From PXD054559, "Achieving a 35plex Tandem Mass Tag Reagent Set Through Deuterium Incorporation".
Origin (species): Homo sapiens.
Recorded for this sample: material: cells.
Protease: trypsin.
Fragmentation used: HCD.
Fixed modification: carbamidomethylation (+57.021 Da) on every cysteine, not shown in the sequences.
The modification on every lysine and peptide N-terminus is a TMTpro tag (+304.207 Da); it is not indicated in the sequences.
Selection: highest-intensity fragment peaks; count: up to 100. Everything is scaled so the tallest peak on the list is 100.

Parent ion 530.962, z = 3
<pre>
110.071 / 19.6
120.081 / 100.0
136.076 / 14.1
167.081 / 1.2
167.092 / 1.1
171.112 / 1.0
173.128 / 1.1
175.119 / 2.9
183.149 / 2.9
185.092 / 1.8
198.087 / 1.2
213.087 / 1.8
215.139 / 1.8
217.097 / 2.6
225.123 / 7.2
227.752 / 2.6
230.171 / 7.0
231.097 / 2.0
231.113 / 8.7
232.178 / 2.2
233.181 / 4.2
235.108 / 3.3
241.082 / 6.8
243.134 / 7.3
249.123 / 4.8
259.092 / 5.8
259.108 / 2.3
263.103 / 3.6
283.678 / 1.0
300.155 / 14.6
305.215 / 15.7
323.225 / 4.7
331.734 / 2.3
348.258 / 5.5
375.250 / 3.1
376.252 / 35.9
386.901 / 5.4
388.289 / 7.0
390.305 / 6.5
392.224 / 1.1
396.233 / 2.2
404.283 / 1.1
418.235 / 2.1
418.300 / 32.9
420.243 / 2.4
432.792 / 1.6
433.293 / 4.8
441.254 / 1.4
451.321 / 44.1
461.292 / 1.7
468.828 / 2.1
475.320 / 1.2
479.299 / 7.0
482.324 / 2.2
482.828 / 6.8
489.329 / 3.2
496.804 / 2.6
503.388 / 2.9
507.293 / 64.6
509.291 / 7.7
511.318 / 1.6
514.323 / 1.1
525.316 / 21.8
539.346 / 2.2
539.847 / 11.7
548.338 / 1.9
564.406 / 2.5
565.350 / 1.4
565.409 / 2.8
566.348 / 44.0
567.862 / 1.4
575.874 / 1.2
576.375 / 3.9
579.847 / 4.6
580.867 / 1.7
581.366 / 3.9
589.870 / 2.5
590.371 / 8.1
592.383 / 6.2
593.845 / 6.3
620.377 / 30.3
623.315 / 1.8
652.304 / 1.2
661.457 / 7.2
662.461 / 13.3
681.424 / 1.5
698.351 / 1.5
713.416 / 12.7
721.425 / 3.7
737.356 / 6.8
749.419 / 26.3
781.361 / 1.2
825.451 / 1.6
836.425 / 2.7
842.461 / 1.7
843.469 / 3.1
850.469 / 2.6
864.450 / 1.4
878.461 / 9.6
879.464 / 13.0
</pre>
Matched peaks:
451.321  y1 +K
566.348  y2 +D
283.678  y2^2+
713.416  y3 +F
842.461  y4 +E
376.252  b1 +A
507.293  b2 +M
620.377  b3 +I
749.419  b4 +E
878.461  b5 +E
548.338  y2-H2O
348.258  a1
479.299  a2
592.383  a3
721.425  a4
850.469  a5
215.139  internal IE-CO
225.123  internal IE-H2O
231.097  internal EE-CO
235.108  internal FD-CO
241.082  internal EE-H2O
243.134  internal IE
259.092  internal EE
263.103  internal FD
120.081  imm. F
305.215  tag ion
Hits:
- AMIEEFDK, secure, 99%
Elemental formula: C59[13C]14H117N11[15N]4O21S
Intensity explained: 57%
Backbone bonds with an ion: 7 of 7
Protein: Centrin-3 (CETN3, O15182)
Precursor neutral mass: 1589.864 Da
Residues whose order the peaks leave open: none